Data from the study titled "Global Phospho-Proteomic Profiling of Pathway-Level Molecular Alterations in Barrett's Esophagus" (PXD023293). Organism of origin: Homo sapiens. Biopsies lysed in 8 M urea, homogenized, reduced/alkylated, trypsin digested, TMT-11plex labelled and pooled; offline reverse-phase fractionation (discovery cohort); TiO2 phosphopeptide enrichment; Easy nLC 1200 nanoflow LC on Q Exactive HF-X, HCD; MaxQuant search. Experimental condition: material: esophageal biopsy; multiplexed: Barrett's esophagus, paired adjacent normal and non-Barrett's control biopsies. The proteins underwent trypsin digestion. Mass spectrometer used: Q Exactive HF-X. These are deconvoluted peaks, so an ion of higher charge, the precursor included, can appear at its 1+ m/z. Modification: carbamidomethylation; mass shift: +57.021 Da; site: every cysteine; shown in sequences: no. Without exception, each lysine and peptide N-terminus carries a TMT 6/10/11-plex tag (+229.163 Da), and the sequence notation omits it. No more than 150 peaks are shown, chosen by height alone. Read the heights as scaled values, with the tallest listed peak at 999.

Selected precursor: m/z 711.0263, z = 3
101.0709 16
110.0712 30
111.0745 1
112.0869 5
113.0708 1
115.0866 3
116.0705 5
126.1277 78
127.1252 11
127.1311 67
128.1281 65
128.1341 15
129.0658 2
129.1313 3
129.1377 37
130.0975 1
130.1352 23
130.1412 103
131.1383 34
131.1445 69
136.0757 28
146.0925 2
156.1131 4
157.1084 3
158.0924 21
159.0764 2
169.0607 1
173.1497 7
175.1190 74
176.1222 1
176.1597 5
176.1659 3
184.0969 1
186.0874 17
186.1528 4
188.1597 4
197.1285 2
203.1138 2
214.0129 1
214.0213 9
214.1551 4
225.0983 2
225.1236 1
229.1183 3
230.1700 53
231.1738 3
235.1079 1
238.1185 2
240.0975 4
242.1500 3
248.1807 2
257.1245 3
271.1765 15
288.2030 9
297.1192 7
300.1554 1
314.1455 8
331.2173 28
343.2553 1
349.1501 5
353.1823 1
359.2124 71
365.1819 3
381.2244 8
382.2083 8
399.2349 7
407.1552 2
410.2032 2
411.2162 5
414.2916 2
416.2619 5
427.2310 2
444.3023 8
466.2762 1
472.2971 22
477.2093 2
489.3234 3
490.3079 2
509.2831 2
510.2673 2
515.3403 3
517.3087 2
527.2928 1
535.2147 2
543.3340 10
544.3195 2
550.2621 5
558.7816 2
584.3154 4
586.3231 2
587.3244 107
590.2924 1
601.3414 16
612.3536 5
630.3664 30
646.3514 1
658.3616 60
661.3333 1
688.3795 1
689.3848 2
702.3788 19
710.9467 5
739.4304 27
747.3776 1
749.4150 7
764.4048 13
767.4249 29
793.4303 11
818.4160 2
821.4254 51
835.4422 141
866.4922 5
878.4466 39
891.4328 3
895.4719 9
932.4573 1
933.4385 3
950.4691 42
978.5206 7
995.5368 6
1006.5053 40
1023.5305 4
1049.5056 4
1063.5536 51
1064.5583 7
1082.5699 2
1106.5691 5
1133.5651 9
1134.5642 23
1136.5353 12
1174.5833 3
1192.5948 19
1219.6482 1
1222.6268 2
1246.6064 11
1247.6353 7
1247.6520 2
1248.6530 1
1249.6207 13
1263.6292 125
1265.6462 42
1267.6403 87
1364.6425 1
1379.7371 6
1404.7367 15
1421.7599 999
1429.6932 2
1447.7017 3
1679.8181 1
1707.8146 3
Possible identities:
#1 LAESHVESASNMEQLTR (confidence 0.90)
Molecular formula: C85[13C]4H148N25[15N]O32S; Mass error: -0.4 ppm; Explained intensity: 27%; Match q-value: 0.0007; Source protein: Laminin subunit gamma-2 (LAMC2, Q13753); Protein positions: 764-780; Stretches of unproven order: A9-S10, N11-M12, Q14-T16
Peak labels:
mz,ion
175.1190,y1
517.3087,y4
646.3514,y5
891.4328,y7
1049.5056,y9
1136.5353,y10
1364.6425,y12
343.2553,b1
414.2916,b2
543.3340,b3
630.3664,b4
767.4249,b5
866.4922,b6
995.5368,b7
1082.5699,b8
157.1084,y1-H2O
158.0924,y1-NH3
612.3536,b4-H2O
749.4150,b5-H2O
1222.6268,b10-H2O
515.3403,a3
739.4304,a5
101.0709,imm Q
110.0712,imm H
112.0869,imm R-NH3
230.1700,whole tag
126.1277,tag reporter
127.1252,tag reporter
127.1311,tag reporter
128.1281,tag reporter
128.1341,tag reporter
129.1313,tag reporter
129.1377,tag reporter
130.1352,tag reporter
130.1412,tag reporter
131.1383,tag reporter
131.1445,tag reporter
111.0745,imm H 13C
176.1222,y1 13C
231.1738,whole tag 13C